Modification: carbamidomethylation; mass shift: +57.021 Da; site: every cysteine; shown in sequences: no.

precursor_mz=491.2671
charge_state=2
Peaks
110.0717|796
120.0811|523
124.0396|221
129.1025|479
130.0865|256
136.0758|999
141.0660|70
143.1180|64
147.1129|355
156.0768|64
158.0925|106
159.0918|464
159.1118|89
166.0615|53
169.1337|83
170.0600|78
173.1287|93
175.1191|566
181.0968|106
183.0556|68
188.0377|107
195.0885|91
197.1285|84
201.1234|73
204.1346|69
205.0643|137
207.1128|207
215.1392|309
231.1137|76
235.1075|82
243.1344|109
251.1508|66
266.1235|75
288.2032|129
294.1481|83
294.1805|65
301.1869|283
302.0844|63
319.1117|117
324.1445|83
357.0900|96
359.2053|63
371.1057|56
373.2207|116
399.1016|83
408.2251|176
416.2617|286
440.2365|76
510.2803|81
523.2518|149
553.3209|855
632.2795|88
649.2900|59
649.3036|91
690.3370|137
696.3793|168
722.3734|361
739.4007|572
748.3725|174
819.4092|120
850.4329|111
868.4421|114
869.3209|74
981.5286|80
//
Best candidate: LEWHQIR, near certain
Modified residues: none
Elemental formula: C45H68N14O11
Mass error: +0.5 ppm
Explained intensity: 40%
Bond coverage: 6 of 6
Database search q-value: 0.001
Order not shown by the fragments: none
Marked peaks: immonium H at 110.0717 | y1-NH3 at 158.0925 | immonium W at 159.0918 | y1 at 175.1191 | a2 at 215.1392 | b2 at 243.1344 | y2 at 288.2032 | y3 at 416.2617 | y4 at 553.3209 | y5-NH3 at 722.3734 | y5 at 739.4007 | y6-H2O at 850.4329 | y6 at 868.4421 | precursor at 981.5286

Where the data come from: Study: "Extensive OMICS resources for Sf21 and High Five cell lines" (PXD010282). The study's record names Spodoptera frugiperda and Trichoplusia ni. The sample: strain: Sf21; material: cells; extract: tryptic peptides, high pH reversed-phase prefractionated; method: MaxQuant Andromeda peak list, HCD FTMS. Enzymatic digestion was performed using trypsin. These are deconvoluted peaks, so an ion of higher charge, the precursor included, can appear at its 1+ m/z.